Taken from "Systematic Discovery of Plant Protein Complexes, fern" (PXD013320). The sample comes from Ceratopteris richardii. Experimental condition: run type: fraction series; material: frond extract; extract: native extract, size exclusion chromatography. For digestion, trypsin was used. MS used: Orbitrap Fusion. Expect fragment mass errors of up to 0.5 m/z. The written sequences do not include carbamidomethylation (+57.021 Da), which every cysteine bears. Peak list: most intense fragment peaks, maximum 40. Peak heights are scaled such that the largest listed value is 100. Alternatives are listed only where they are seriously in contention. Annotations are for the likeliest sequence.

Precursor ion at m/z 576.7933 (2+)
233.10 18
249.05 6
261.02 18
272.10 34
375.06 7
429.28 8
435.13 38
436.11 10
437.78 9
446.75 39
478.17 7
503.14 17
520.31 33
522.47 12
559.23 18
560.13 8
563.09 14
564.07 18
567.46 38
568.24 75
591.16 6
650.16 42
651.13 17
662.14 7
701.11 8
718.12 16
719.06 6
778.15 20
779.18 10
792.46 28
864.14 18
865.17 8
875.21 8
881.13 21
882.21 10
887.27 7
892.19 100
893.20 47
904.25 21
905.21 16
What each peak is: 233.10 = a2, 261.02 = b2, 272.10 = y2, 375.06 = b3, 435.13 = y3, 436.11 = y3 13C, 437.78 = y7-18^2, 446.75 = y7^2, 503.14 = b4, 520.31 = y8^2, 563.09 = y4, 567.46 = precursor-18^2, 650.16 = y5, 651.13 = y5 13C, 701.11 = b6-17, 718.12 = b6, 719.06 = b6 13C, 778.15 = y6, 779.18 = y6 13C, 864.14 = b7-17, 865.17 = b7-17 13C, 875.21 = y7-17, 881.13 = b7, 882.21 = b7 13C, 892.19 = y7, 893.20 = y7 13C
Call: IFNQSQYPR
ID confidence: very high, 99%
Monoisotopic mass: 1151.5724 Da
Intensity explained: 72%
Bonds covered: 7 of 8
Source protein: UTP--glucose-1-phosphate uridylyltransferase (KP509_39G026800, A0A8T2PZY5)
Position in protein: 164-172